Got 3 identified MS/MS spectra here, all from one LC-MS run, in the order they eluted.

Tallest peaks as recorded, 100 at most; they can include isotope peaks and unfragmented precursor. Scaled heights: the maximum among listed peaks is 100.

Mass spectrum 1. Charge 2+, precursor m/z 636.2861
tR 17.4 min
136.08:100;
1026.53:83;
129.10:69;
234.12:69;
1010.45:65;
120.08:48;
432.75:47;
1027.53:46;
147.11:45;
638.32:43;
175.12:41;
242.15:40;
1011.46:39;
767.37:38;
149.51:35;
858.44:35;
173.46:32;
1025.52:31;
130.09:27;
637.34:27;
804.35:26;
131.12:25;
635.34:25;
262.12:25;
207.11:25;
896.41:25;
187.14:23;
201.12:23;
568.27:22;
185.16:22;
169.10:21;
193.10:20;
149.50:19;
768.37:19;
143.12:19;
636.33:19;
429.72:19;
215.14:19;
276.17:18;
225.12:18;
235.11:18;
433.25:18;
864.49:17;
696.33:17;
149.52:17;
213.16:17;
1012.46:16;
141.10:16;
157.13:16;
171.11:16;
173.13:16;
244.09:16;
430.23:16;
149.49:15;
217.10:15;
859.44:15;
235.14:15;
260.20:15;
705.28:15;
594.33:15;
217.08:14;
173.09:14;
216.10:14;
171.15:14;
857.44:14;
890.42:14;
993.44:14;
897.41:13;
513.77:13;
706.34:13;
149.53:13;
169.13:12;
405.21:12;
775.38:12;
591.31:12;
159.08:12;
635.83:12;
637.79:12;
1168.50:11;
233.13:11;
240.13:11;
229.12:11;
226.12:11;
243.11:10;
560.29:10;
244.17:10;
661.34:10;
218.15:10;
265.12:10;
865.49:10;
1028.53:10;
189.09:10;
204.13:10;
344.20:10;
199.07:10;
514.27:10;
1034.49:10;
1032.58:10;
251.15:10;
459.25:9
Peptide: NFNEAQYETR
Conf.: near certain, 99%
Next best: none in contention
Formula: C54H78N16O20; Share of listed intensity explained: 26%; Bonds covered: 8 of 9; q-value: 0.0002; Order taken from the database: N1-F2
Fragment matches:
mz,ion
120.08,immonium F
136.08,immonium Y
175.12,y1
234.12,a2
262.12,b2
276.17,y2
405.21,y3
568.27,y4
696.33,y5
767.37,y6
768.37,y6 isotope
896.41,y7
897.41,y7 isotope
1010.45,y8
1011.46,y8 isotope
1012.46,y8 2nd isotope

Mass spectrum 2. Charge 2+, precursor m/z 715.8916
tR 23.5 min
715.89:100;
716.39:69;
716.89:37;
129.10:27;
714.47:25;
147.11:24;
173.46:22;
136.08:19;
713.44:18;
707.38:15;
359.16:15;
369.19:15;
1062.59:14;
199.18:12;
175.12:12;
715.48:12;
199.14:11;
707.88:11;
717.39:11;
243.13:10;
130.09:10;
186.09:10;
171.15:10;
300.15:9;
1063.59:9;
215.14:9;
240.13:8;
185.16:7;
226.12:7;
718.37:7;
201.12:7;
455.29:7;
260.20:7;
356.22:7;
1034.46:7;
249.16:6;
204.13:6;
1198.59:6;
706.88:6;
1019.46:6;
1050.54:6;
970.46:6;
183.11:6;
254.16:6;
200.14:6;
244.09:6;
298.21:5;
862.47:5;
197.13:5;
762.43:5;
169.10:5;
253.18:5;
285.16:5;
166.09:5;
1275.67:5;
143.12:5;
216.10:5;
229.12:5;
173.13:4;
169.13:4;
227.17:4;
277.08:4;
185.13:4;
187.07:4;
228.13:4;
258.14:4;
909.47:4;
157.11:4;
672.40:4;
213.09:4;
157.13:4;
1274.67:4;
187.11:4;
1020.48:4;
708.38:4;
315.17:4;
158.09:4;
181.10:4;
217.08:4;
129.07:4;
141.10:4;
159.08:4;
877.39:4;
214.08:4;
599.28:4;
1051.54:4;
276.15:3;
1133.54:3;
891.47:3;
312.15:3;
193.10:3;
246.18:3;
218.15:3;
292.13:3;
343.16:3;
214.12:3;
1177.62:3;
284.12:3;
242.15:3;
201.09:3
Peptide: RPDTVPLVYQSR
Conf.: very likely, 90%
Next best: none in contention
Formula: C63H103N19O19; Share of listed intensity explained: 40%; Bonds covered: 5 of 11; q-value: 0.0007; Order taken from the database: T4-V5, P6-S11
Fragment matches:
mz,ion
136.08,immonium Y
157.11,y1-H2O
158.09,y1-NH3
175.12,y1
254.16,b2
369.19,b3
706.88,p-H2O++
707.38,p-NH3++
707.88,p-NH3++ isotope
708.38,p-NH3++ 2nd isotope
715.89,p++
716.39,p++ isotope
716.89,p++ 2nd isotope
717.39,p++ 3rd isotope
862.47,y7
1062.59,y9
1063.59,y9 isotope
1177.62,y10
1274.67,y11
1275.67,y11 isotope

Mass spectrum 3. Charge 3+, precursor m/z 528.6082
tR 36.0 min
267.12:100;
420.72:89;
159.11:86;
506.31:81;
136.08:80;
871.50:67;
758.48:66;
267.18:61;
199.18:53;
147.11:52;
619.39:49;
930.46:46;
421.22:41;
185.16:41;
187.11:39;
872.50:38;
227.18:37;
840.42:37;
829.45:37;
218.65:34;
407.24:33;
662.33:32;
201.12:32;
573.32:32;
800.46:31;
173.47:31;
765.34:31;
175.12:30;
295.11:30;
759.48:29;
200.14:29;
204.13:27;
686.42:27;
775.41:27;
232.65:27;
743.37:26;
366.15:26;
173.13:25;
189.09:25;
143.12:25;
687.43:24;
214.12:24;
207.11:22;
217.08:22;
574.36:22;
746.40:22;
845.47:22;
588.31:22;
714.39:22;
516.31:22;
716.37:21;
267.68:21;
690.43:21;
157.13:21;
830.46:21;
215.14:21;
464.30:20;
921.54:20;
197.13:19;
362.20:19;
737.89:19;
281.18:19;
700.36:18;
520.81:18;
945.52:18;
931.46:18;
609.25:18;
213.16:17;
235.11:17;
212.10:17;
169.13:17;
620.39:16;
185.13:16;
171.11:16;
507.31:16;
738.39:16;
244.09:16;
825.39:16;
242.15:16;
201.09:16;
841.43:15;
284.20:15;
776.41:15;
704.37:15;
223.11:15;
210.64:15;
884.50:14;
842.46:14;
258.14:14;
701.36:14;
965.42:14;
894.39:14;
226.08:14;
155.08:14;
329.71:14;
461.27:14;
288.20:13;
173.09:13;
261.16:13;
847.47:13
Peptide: HGIVVLAEGVM[+15.9949]DAEK
Conf.: very likely, 90%
Next best: none in contention
Formula: C68H114N18O23S; Share of listed intensity explained: 13%; Bonds covered: 7 of 14; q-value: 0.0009; Order taken from the database: H1-V4, G9-V10, M11-E14
Fragment matches:
mz,ion
147.11,y1
258.14,y2-H2O
407.24,b4
506.31,b5
507.31,b5 isotope
609.25,y5
619.39,b6
620.39,b6 isotope
690.43,b7
765.34,y7
894.39,y8
965.42,y9

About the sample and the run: Cecal microbial cells incubated anaerobically at 37 °C in 10-fold diluted Gifu medium with 4 g/l inulin or U-13C-inulin; proteins trypsin-digested; label-free DDA LC-MS/MS on Orbitrap Fusion. Digestion of the proteins employed trypsin. Mass spectrometer: Orbitrap Fusion. Fragmentation method: HCD.